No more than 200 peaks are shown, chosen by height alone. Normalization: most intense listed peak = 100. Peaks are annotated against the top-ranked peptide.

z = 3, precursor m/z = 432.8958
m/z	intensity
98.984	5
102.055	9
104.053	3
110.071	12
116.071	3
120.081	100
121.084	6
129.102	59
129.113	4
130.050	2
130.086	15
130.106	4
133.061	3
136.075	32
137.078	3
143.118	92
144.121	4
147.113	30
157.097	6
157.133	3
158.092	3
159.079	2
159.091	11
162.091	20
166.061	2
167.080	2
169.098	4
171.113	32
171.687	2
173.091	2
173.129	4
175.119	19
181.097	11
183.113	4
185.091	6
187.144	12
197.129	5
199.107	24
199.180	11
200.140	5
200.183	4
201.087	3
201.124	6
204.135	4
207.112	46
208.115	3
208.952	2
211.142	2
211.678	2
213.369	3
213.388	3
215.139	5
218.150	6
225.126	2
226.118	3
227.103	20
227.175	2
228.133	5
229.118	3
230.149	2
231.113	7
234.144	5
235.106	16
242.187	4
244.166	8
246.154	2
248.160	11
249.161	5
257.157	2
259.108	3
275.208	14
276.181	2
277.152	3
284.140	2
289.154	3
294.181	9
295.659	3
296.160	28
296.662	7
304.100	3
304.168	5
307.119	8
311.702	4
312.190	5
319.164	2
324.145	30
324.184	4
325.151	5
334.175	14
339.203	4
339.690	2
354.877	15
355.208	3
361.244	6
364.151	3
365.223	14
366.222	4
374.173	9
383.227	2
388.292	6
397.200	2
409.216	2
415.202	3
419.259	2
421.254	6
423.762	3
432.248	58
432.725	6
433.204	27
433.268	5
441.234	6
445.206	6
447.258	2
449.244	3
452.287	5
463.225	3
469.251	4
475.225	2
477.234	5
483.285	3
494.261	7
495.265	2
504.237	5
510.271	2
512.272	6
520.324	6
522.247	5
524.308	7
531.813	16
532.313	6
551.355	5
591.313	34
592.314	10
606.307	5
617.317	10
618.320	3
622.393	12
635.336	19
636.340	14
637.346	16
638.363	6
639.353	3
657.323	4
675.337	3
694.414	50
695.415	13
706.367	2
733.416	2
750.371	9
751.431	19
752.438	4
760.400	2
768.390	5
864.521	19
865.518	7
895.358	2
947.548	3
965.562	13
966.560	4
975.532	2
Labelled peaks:
120.081  immonium F
129.102  y1-H2O
591.313  y5
324.145  b2
147.113  y1
296.160  y5++
635.336  b5
130.086  y1-NH3
636.340  b5 isotope
365.223  y3
110.071  immonium H
159.091  immonium W
592.314  y5 isotope
617.317  b5-H2O
374.173  internal PEF
102.055  immonium E
294.181  internal PTL-H2O
296.662  y5++ isotope
494.261  y4
201.124  y2-NH3
121.084  immonium F isotope
445.206  internal APEF
218.150  y2
504.237  b4-H2O
522.247  b4
312.190  internal PTL
200.140  y2-H2O
325.151  b2 isotope
477.234  y4-NH3
183.113  y3++
366.222  y3 isotope
618.320  b5-H2O isotope
383.227  internal PTLA
706.367  b6
495.265  y4 isotope
Candidates:
#1 WHPTLAPEFAK [confident]
Theoretical neutral mass: 1295.6663 Da; Bond coverage: 8 of 10; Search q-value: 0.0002; Observed mass: 1295.666 Da; Order taken from the database: W1-H2, P3-T4
Probable second peptide in the scan: FSPTIEAYIKK [z=3] - b2 235.106, y2 275.208, y3 388.292, y4 551.355, y5 622.393, b6 675.337, y6 751.431, y7 864.521, y8 965.562

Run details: Sample from Maribacter sp. MAR_2009_72. Sample conditions: strain: MAR_2009_72 (DSM 29384); material: cells; medium: HaHa_100V with 0.3 g/L casamino acids; treatment: galactose; dose: 2 g/L; time: harvest at OD600 0.25. The digest was prepared with trypsin. Spectra were recorded on Q Exactive HF using HCD fragmentation.